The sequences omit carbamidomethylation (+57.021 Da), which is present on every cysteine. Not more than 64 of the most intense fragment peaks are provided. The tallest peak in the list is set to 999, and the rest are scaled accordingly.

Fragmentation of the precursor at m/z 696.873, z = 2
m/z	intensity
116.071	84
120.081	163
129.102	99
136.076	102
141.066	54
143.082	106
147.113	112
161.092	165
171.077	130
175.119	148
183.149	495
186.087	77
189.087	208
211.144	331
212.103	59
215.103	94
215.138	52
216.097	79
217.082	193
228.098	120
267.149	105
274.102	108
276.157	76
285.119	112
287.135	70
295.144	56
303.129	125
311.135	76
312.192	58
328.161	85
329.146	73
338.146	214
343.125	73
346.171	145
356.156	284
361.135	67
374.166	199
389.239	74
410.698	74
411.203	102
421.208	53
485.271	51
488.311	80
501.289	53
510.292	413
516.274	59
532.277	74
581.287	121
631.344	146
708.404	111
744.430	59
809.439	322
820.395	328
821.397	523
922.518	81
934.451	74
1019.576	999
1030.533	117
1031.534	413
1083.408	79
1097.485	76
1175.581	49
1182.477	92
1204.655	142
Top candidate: STGGAPITGYVIEK
Confidence: 99%
Next best: none
Formula: C62H101N15O21; Calculated monoisotopic mass: 1391.7296 Da; Bonds covered: 9 of 13; Protein: non-specific serine/threonine protein kinase (PSYICH_LOCUS4557, A0A9P0CR31); Location: 3088-3101; Measured neutral mass: 1391.731 Da
Assignments:
1019.576  y9
183.149  internal PI-CO
510.292  y9 2+
211.144  internal PI
809.439  y7
356.156  b5-H2O
189.087  b2
374.166  b5
161.092  a2
631.344  internal PITGYV
346.171  a5
1204.655  y12
171.077  b2-H2O
303.129  b4
228.098  b3-H2O
147.113  y1
285.119  b4-H2O
136.076  imm Y
129.102  y1-H2O
922.518  y8
488.311  y4
216.097  internal TGG
186.087  internal GGA
276.157  y2
389.239  y3
532.277  internal PITGY
287.135  internal TGGA
312.192  internal PIT
501.289  y9-H2O 2+
421.208  internal TGYV
215.138  internal IT
Probably mixed in: TDGSPLPSNAFER (2+, m/z 695.83): y1 175.119, b2 217.082, b3 274.102, b4 361.135, y7 820.395, y9 1030.533

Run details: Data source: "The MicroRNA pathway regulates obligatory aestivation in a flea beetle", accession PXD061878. The sample under study is from Psylliodes chrysocephalus. Sample conditions: material: whole body, adult females (pool of 4). Digestion enzyme: trypsin. MS2 spectra: HCD, acquired on Q Exactive.